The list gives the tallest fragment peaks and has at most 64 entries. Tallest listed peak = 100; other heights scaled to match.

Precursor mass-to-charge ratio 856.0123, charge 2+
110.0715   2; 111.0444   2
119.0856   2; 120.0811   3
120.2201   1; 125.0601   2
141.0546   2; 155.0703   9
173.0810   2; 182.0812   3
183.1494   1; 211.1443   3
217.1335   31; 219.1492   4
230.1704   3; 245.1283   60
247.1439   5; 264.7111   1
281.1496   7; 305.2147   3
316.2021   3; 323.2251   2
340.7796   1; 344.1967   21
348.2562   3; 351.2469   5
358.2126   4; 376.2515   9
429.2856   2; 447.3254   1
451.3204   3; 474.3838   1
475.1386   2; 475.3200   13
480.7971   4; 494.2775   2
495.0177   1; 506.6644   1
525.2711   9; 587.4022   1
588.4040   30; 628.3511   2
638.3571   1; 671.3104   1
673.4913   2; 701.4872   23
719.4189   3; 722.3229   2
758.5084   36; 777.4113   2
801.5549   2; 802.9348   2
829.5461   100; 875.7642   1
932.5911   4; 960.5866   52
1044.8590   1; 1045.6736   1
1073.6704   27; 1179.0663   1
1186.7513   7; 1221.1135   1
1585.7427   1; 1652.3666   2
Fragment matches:
182.0812 → y1
281.1496 → y2
525.2711 → y4
638.3571 → y5
376.2515 → b1
475.3200 → b2
588.4040 → b3
701.4872 → b4
758.5084 → b5
829.5461 → b6
960.5866 → b7
1073.6704 → b8
1186.7513 → b9
348.2562 → a1
447.3254 → a2
673.4913 → a4
801.5549 → a6
932.5911 → a7
1045.6736 → a8
183.1494 → LP-28 internal
211.1443 → LP internal
217.1335 → PF-28 internal
219.1492 → FV-28 internal
245.1283 → PF internal
247.1439 → FV internal
344.1967 → PFV internal
358.2126 → LPF internal
120.0811 → immonium F
305.2147 → tag ion
Possible peptides:
  [TMTpro]-AVLIGAMILPFVY - 99%
Modifications: a TMTpro tag on the N-terminus
Monoisotopic mass: 1710.0115 Da
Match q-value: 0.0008
From protein: Cytochrome c1, heme protein, mitochondrial (LOC103063702, A0A9F5JCQ7)
Position in protein: 358-370
Species: Python bivittatus
Measured neutral mass: 1710.010 Da
Termini: one end was not made by the enzyme
Stretches of unproven order: P10-F11

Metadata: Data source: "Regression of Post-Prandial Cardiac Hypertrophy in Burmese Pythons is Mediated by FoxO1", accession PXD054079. Taxon: Python bivittatus. The protease used was trypsin. Spectra from Q Exactive HF-X. Note that fragments of known charge are reported as if singly charged.